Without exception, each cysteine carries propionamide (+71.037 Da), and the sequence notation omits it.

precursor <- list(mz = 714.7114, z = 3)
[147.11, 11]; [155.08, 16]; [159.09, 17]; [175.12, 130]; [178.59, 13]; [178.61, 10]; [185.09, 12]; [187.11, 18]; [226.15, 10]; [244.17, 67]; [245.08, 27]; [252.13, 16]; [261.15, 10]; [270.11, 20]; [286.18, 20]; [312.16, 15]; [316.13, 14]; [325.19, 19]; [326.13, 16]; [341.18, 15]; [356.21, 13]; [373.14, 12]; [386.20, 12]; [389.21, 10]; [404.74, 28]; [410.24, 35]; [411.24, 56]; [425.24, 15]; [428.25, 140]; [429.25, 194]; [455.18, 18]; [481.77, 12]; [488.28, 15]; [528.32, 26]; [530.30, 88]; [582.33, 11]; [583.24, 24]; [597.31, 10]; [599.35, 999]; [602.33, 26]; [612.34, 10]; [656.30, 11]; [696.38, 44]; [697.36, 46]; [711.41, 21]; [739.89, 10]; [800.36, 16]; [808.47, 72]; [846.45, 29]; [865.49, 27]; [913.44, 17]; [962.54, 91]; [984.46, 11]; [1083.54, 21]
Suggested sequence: LPNLSSPSTEGPPGPPPGTALR
P(correct): 90%
Mods: none | Molecular formula: C94H152N26O31 | Backbone bonds with an ion: 8 of 21 | Protein match: Target of myb1 membrane trafficking protein (TOM1, A0A3Q1MAL1) | Protein positions: 475-496 | Protein's organism: Bos taurus | Precursor neutral mass: 2141.112 Da | Order not shown by the fragments: L1-N3, L4-S6, P7-G11, P16-L21
Peaks accounted for: [(175.12, "y1"), (252.13, "internal GPP"), (286.18, "internal TAL"), (325.19, "b3"), (356.21, "y7²⁺"), (404.74, "y8²⁺"), (481.77, "y10²⁺"), (530.30, "y11²⁺"), (612.34, "b6"), (711.41, "y7"), (808.47, "y8"), (865.49, "y9"), (962.54, "y10"), (1083.54, "b11")]

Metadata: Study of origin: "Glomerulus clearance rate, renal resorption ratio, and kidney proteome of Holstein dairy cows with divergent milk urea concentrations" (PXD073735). Sample source (organism): Bos taurus. Conditions of this sample: strain: German Holstein; material: kidney cortex and medulla; medium: total mixed ration, 15% crude protein. Enzyme: trypsin. Spectra from Q Exactive HF.